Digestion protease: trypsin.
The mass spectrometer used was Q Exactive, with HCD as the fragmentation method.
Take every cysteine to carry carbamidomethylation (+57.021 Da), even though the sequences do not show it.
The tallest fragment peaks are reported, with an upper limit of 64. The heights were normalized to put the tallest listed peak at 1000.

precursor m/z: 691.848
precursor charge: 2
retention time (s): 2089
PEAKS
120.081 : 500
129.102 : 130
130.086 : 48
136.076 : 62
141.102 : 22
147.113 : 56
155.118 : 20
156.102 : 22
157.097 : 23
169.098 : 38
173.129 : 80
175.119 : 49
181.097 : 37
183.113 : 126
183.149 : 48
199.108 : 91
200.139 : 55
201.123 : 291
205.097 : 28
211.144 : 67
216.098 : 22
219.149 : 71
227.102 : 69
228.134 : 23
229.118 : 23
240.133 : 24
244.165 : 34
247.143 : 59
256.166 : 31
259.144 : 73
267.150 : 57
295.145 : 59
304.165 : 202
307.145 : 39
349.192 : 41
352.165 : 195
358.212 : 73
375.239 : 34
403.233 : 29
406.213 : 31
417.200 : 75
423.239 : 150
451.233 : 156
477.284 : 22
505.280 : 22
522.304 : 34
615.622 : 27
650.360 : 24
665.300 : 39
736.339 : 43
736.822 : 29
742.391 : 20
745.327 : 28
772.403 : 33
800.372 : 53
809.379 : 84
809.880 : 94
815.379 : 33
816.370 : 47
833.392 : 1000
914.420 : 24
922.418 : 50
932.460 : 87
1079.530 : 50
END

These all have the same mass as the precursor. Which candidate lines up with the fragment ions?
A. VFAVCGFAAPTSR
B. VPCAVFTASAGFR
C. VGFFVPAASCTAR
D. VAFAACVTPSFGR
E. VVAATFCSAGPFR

Answer: C (VGFFVPAASCTAR).

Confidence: 0.99
Peak identities: y1 at 175.119, y6 at 665.300, y7 at 736.339, y8 at 833.392, y8(2+) at 417.200, y9 at 932.460, y10 at 1079.530, b2 at 157.097, b3 at 304.165, b4 at 451.233, y8-18 at 815.379, y8-17 at 816.370, a2 at 129.102, a4 at 423.239, PA-28 internal at 141.102, PA internal at 169.098, GF internal at 205.097, FV-28 internal at 219.149, PAA internal at 240.133, FV internal at 247.143, FF-28 internal at 267.150, FF internal at 295.145, GFF internal at 352.165, imm. F at 120.081